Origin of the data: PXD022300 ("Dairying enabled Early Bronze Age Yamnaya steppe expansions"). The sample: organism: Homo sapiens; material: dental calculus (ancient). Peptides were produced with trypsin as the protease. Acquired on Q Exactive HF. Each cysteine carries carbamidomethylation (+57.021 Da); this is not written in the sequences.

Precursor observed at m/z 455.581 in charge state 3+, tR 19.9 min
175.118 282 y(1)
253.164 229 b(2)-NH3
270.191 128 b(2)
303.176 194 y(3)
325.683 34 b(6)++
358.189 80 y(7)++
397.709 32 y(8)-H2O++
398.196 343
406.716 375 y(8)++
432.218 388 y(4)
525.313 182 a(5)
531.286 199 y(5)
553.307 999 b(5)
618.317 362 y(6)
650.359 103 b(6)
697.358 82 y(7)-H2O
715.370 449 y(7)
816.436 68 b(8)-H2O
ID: IRPGEPPSVEAGR 0.99
Formula: C58H97N19O19
Intensity explained: 92%
Bonds covered: 8 of 12
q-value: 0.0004
Precursor neutral mass: 1363.721 Da